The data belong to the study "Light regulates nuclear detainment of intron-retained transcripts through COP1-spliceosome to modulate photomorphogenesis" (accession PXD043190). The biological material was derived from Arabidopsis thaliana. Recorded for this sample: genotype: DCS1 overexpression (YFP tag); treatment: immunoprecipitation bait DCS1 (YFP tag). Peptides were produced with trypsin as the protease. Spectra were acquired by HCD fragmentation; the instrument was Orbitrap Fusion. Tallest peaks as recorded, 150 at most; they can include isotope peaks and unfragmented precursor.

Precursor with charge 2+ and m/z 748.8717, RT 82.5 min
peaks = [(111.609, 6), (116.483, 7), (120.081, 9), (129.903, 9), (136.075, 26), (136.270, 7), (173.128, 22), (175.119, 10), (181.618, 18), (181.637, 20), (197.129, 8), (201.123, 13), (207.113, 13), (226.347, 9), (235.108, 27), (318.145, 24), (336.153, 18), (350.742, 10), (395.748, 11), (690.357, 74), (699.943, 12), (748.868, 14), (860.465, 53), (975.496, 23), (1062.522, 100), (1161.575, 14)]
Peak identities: {"120.081": "imm(F)", "136.075": "imm(Y)", "173.128": "internal TV-CO", "175.119": "y1+", "197.129": "internal PV", "201.123": "internal TV", "207.113": "a2+", "235.108": "b2+", "318.145": "b3-H2O+", "336.153": "b3+", "690.357": "y6+", "748.868": "prec++", "860.465": "y8+", "975.496": "y9+", "1062.522": "y10+"}
Ranking:
* YATVSDGLPVGFDR	firm
Mods: none
Calculated mass: 1495.7307 Da
Error: -1.2 ppm
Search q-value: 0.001
Measured neutral mass: 1495.729 Da
Order taken from the database: Y1-A2, G7-L8, P9-D13